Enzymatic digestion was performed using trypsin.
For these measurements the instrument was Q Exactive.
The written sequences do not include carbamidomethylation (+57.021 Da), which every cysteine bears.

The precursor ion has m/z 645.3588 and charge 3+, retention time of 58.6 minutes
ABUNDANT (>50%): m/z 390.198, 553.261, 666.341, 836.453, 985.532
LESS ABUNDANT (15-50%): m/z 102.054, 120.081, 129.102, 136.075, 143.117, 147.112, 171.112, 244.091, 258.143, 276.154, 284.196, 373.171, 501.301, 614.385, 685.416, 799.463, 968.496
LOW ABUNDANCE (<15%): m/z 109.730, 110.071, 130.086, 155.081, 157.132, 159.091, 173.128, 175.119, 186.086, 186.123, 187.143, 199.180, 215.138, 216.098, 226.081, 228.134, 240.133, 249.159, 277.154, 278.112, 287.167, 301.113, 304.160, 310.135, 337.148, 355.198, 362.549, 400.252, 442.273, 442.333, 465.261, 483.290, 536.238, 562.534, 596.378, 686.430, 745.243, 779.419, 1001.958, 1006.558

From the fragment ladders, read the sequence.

Taking the precursor at m/z 645.3588 with its charge of 3+, we get a neutral mass of 1933.055 Da.

y series, reading in from the C-terminus, initial value water plus a proton (19.018):
y1 147.112: +128.094 = K
y2 276.154: +129.042 = E
y3 390.198: +114.044 = N
y4 553.261: +163.063 = Y
y5 666.341: +113.080 = L/I
y6 779.419: +113.078 = L/I
y7 836.453: +57.034 = G
y9 1006.558: +170.105 = maybe A + V, or G + L/I; order not shown
From: last y ion; to: whole peptide (MH+); difference: 927.50 = residues not identified by this step

b series (read from the N-terminus; start 1.007, a proton):
b2 186.123: +185.116 = maybe G + K; order not shown
b3 287.167: +101.044 = T
b4 400.252: +113.085 = L/I
b5 501.301: +101.049 = T
b6 614.385: +113.084 = L/I
b7 685.416: +71.031 = A
b8 799.463: +114.047 = N
b? 985.532: +186.069 = maybe W, or A + D, or E + G; order not shown

From b 799.463, y 1006.558 and the neutral mass: 129.05 = E
From b 985.532, y 1006.558 and the neutral mass: 57.02 = G
From b 985.532, y 836.453 and the neutral mass: 113.08 = L/I

These steps get as far as [gap 185.116]TLTLANEGLGLLYNEK, leaving the gaps open. Mass does not tell L from I, so L stands for either.

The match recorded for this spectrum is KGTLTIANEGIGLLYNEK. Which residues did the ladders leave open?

Gap 185.116 -> KG (185.116)
Whole peptide: calculated 1933.052 Da, measured 1933.055.

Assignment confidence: very strong
Matched peaks: immonium E (102.054) | y1-H2O (129.102) | y1-NH3 (130.086) | immonium Y (136.075) | int(GI-CO) (143.117) | y1 (147.112) | int(GI) (171.112) | int(AN) (186.086) | b2 (186.123) | int(TL-CO) (187.143) | int(TL) (215.138) | int(NE-CO) (216.098) | int(NE-H2O) (226.081) | int(GIG) (228.134) | int(NE) (244.091) | int(LY-CO) (249.159) | y2-H2O (258.143) | y2 (276.154) | int(LY) (277.154) | int(YN) (278.112) | int(IGL) (284.196) | b3 (287.167) | int(NEG) (301.113) | y3-NH3 (373.171) | y3 (390.198) | b4 (400.252) | b5-H2O (483.290) | b5 (501.301) | y4-NH3 (536.238) | y4 (553.261) | b6-H2O (596.378) | b6 (614.385) | y5 (666.341) | b7 (685.416) | y6 (779.419) | b8 (799.463) | y7 (836.453) | b10-NH3 (968.496) | b10 (985.532) | y9 (1006.558)